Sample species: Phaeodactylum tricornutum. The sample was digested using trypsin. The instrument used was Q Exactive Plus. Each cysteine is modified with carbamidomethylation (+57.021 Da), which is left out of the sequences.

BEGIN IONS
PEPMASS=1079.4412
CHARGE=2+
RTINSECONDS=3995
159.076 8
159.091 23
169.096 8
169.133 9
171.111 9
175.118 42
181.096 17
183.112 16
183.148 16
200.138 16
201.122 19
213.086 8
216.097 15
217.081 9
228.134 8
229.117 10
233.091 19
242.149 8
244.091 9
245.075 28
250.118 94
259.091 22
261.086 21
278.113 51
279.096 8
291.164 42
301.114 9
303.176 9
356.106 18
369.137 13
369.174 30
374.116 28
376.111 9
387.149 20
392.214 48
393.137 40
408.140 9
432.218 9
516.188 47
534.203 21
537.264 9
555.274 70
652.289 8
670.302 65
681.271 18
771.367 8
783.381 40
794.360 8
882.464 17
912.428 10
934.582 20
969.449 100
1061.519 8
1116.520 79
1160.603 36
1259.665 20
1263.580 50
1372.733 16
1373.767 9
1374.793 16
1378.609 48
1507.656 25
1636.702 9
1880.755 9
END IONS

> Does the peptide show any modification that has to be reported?
Nope.

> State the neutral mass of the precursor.
It is 2156.868 Da, since (m/z − 1.00728) × 2 gives that value.

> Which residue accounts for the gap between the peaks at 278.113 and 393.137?
Gap: 115.024 | Match: aspartate (D) | Residue mass: 115.027

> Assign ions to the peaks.
y3 291.164
y4 392.214
y5 555.274
y6 670.302
y7 783.381
y8 912.428
y9 969.449
y10 1116.520
y11 1263.580
y12 1378.609
y13 1507.656
y14 1636.702
y16 1880.755
b2 278.113
b3 393.137
y5-H2O 537.264
y6-H2O 652.289
b2-NH3 261.086
b3-NH3 376.111
a2 250.118
int(TG) 159.076
int(ID-CO) 201.122
int(DE-CO) 217.081
int(ID) 229.117
int(DE) 245.075
int(EE) 259.091
int(YD) 279.096
int(DEE-H2O) 356.106
int(DEE) 374.116
int(YDE) 408.140

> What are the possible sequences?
{"NYDEEEDFFGEIDYTGSK": 0.99}

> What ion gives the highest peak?
That peak, m/z 969.449, is y9: the last 9 residues (GEIDYTGSK), charge 1+.